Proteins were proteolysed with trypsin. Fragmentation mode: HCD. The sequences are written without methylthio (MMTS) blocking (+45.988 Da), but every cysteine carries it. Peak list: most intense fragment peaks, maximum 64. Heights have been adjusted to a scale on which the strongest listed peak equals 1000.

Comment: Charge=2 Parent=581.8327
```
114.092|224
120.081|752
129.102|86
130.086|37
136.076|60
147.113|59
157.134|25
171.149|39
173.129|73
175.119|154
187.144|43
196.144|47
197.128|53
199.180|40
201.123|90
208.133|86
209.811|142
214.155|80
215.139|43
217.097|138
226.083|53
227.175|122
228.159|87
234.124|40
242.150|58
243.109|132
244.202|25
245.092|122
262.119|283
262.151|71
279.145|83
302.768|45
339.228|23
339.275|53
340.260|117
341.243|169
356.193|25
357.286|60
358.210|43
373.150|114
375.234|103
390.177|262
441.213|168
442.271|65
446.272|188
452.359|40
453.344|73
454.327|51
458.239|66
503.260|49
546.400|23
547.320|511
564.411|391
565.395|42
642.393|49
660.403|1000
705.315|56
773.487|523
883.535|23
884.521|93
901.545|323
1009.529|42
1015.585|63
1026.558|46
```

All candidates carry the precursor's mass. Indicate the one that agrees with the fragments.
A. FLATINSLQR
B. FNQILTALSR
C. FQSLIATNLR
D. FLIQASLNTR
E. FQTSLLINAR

Pick B, FNQILTALSR.

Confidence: confident
Labelled peaks: y6 at 660.403; Imm-F at 120.081; y7 at 773.487; y5 at 547.320; y8 at 901.545; b2 at 262.119; b3 at 390.177; y4 at 446.272; y1 at 175.119; int. NQ at 243.109; b2-17 at 245.092; int. IL at 227.175; b3-17 at 373.150; y3 at 375.234; y8-17 at 884.521; int. LS at 201.123; int. QI-28 at 214.155; int. LS-28 at 173.129; y2 at 262.151; y8-18^2 at 442.271; y9 at 1015.585; int. QI at 242.150; int. LT-18 at 197.128; y6-18 at 642.393; b4 at 503.260; int. LT at 215.139; int. LT-28 at 187.144; y3-17 at 358.210; int. IL-28 at 199.180; a2 at 234.124; int. NQI at 356.193; y8-18 at 883.535